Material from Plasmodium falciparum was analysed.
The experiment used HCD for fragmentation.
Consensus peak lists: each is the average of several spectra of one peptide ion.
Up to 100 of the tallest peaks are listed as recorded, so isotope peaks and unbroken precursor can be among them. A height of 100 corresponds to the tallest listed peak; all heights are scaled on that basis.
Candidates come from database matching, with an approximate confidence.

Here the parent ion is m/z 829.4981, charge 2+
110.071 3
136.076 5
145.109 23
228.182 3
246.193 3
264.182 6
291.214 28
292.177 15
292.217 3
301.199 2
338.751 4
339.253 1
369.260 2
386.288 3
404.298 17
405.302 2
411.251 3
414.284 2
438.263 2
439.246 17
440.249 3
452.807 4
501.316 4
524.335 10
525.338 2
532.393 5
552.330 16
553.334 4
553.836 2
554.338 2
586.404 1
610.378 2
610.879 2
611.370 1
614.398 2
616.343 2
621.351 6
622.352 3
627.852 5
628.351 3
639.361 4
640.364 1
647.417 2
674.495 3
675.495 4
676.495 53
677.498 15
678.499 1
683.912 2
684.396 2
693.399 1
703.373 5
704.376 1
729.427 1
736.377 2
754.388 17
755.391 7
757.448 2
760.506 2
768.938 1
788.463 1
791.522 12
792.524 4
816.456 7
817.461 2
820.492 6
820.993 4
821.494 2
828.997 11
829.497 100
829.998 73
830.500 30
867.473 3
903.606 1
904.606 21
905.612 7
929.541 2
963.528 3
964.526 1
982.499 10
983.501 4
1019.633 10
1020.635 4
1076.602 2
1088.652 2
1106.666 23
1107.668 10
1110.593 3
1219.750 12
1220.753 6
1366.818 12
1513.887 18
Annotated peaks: [(829.497, "p++"), (829.998, "p++ M+1"), (676.495, "y3"), (830.500, "p++ M+2"), (291.214, "y1"), (1106.666, "y7"), (145.109, "intact tag"), (904.606, "y5"), (754.388, "b5"), (439.246, "b2"), (404.298, "y2"), (552.330, "b3"), (292.177, "b1"), (677.498, "y3 M+1"), (1366.818, "y9"), (791.522, "y4"), (1219.750, "y8"), (1019.633, "y6"), (982.499, "b7"), (1107.668, "y7 M+1"), (524.335, "a3"), (905.612, "y5 M+1"), (755.391, "b5 M+1"), (1220.753, "y8 M+1"), (820.492, "p-H2O++"), (621.351, "b4-H2O"), (264.182, "a1"), (627.852, "b8++"), (983.501, "b7 M+1"), (820.993, "p-H2O++ M+1"), (553.334, "b3 M+1"), (1020.635, "y6 M+1"), (639.361, "b4"), (452.807, "y5++"), (501.316, "y6-H2O++"), (792.524, "y4 M+1"), (440.249, "b2 M+1"), (622.352, "b4-H2O M+1"), (411.251, "a2"), (628.351, "b8++ M+1"), (386.288, "y2-H2O"), (292.217, "y1 M+1"), (867.473, "b6"), (614.398, "internal-LDK(itraq4)L"), (405.302, "y2 M+1"), (610.378, "y8++"), (1088.652, "y7-H2O"), (525.338, "a3 M+1"), (683.912, "y9++"), (736.377, "b5-H2O"), (684.396, "b9++"), (616.343, "internal-DLDK(itraq4)"), (821.494, "p-H2O++ M+2"), (610.879, "y8++ M+1"), (554.338, "b3 M+2"), (678.499, "y3 M+2"), (640.364, "b4 M+1"), (611.370, "a4")]
Top candidate: (itraq4)-FFLSDLDK(itraq4)LK(itraq4) (near certain, 99%)
PTMs: an iTRAQ 4-plex tag on the N-terminus, an iTRAQ 4-plex tag on K8 and an iTRAQ 4-plex tag on K10
Theoretical neutral mass: 1656.9816 Da
Intensity explained: 86%
Bonds covered: 9 of 9